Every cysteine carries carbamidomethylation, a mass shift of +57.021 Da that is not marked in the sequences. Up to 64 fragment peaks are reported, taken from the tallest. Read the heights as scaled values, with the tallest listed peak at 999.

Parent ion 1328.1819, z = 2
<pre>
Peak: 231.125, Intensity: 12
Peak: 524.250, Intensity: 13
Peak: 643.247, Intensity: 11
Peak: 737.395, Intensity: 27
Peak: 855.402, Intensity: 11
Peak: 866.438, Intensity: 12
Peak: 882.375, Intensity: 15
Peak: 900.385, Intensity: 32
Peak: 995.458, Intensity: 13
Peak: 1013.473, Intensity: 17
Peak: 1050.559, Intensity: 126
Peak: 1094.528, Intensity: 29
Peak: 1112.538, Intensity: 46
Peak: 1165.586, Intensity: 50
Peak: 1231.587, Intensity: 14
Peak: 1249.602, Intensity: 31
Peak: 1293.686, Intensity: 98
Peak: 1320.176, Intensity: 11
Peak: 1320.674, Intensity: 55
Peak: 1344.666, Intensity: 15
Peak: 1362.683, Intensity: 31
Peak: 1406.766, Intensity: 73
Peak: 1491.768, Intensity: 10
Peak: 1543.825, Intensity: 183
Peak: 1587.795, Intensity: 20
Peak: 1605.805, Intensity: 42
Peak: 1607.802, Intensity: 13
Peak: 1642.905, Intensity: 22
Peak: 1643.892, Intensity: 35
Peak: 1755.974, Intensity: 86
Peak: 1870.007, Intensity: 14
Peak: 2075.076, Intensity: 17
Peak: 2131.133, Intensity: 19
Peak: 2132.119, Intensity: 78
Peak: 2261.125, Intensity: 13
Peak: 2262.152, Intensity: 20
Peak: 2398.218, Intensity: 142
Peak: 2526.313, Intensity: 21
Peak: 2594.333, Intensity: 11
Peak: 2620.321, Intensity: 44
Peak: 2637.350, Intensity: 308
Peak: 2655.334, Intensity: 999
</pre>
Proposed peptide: EKHEGGFDLVHIKDALENTFVTR [almost certain, 99%]
PTMs: none | Molecular formula: C118H183N33O37 | Theoretical neutral mass: 2654.3453 Da | Intensity explained: 44% | Backbone bonds with an ion: 12 of 22 | Observed mass: 2654.349 Da | Residues the ladder does not order: H3-E4, G5-D8, A15-L16, N18-R23
Labelled peaks: 1543.83 (y13) | 2398.22 (y21) | 1050.56 (y9) | 1293.69 (y11) | 1755.97 (y15) | 2132.12 (y19) | 1406.77 (y12) | 1165.59 (y10) | 1112.54 (b10) | 1605.81 (b14) | 900.39 (b8) | 1249.60 (b11) | 1362.68 (b12) | 1094.53 (b10-H2O) | 737.40 (y6) | 1642.91 (y14) | 2526.31 (y22) | 1587.80 (b14-H2O) | 1013.47 (b9) | 1344.67 (b12-H2O) | 882.38 (b8-H2O) | 1231.59 (b11-H2O) | 995.46 (b9-H2O) | 524.25 (b4) | 866.44 (y7)

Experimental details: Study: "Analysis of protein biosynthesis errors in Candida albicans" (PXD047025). The sample derives from Candida albicans. Sample details: strain: T0; genotype: wild type; material: cells; medium: YPD; time: exponential phase (OD 1.0-1.5). Proteolysis: trypsin. Instrument for these spectra: Q Exactive.